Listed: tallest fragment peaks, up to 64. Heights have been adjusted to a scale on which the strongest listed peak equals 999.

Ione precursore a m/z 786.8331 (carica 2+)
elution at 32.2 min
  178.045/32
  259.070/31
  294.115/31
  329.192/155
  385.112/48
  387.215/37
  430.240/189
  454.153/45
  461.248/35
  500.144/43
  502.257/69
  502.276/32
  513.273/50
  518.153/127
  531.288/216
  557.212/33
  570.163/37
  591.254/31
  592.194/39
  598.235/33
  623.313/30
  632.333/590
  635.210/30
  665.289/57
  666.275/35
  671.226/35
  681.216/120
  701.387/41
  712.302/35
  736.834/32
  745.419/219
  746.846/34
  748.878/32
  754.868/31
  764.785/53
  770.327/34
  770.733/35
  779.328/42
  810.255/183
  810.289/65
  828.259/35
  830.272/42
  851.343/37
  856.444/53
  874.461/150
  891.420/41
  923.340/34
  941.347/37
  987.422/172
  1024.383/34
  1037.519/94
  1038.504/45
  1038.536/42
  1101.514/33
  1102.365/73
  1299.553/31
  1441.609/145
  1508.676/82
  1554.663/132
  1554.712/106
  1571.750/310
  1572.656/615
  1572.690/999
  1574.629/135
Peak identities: 329.192 y3, 430.240 y4, 531.288 y5, 632.333 y6, 745.419 y7, 874.461 y8, 1037.519 y9, 828.259 b7, 941.347 b8, 513.273 y5-H2O, 856.444 y8-H2O, 259.070 b2-H2O, 518.153 b5-H2O, 681.216 b6-H2O, 810.255 b7-H2O, 923.340 b8-H2O, 1024.383 b9-H2O, 1572.690 p
Peptide call: EM[Oxidation]SGDYELTTTPGR
Confidence: good
Modified residues: oxidation on M2 | Precursor mass error: -16.3 ppm | Share of listed intensity explained: 51% | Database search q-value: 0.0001 | Protein match: Protein AMBP (LOC116035099, A0A8C9X698) | Position in protein: 94-107 | Precursor neutral mass: 1571.652 Da | Stretches of unproven order: E1-D5, P12-R14

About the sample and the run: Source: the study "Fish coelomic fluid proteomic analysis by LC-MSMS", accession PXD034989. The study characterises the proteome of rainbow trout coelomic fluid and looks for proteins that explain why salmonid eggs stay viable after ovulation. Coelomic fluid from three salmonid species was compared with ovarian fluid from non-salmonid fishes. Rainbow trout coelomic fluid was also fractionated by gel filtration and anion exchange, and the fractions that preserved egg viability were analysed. The sample was digested using trypsin. Instrument for these spectra: timsTOF Pro.